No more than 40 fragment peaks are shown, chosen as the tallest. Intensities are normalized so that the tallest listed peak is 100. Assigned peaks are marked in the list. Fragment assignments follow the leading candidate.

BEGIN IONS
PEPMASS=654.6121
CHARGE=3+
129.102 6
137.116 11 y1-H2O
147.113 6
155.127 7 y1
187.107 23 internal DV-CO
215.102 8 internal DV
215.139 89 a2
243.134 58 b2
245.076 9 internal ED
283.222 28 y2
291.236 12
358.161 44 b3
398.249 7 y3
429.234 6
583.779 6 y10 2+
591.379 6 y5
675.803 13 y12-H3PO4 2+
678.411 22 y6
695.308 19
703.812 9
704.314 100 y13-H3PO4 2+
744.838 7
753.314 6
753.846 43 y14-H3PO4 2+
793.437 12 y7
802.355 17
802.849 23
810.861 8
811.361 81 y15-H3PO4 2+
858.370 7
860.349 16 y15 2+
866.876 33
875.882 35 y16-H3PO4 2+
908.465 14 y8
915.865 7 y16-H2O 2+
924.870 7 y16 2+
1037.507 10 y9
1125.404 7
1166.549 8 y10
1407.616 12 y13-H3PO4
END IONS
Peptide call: IEDVGS(+79.97)DEEDDSGK(+8.01)DKK(+8.01)
Estimated confidence: confident
Close rivals: nothing close
Modifications: phosphorylation on S6, a heavy SILAC label on K14 and a heavy SILAC label on K17; Molecular formula: C62[13C]12H121N16[15N]4O39P; Monoisotopic mass: 1960.8121 Da; Matched intensity: 80%; Order not fixed by the main ion series: V4-D7, G13-K14

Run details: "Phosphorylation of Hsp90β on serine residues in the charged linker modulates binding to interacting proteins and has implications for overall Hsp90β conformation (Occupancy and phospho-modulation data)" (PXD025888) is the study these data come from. The biological material was derived from Homo sapiens. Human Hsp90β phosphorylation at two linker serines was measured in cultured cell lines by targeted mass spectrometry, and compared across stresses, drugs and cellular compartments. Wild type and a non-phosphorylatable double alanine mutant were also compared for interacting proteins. The mass spectrometer used for acquisition was Orbitrap Fusion.